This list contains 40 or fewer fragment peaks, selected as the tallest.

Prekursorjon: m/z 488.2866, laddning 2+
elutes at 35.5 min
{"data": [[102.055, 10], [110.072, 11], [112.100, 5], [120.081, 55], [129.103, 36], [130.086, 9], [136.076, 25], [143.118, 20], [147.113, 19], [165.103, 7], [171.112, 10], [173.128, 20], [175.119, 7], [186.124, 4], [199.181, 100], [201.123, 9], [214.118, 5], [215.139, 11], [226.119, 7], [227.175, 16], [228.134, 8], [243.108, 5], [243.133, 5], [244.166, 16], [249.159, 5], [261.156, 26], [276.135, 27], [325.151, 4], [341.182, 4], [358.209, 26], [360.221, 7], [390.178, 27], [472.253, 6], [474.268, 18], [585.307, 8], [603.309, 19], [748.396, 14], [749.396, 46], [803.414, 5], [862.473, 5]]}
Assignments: 120.081 [imm F], 129.103 [y(1)-H2O+], 130.086 [y(1)-NH3+], 147.113 [y(1)+], 186.124 [NV-CO internal], 199.181 [a(2)+], 214.118 [NV internal], 227.175 [b(2)+], 243.108 [QN internal], 261.156 [y(2)+], 276.135 [FQ internal], 360.221 [y(3)+], 390.178 [FQN internal], 474.268 [y(4)+], 585.307 [y(5)-NH3+], 749.396 [y(6)+], 862.473 [y(7)+]
Match: LIFQNVNK
Estimated confidence: 99%
Monoisotopic mass: 974.5549 Da; Error: +3.8 ppm; Bonds covered: 6 of 7; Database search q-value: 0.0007; From protein: Lipoprotein (TPE_1915, S6A8T5); Neutral mass: 974.559 Da

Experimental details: Sample details: organism: Treponema pedis; material: cell pellet. The protein sample was treated with trypsin for digestion. Mass spectrometer used: Q Exactive.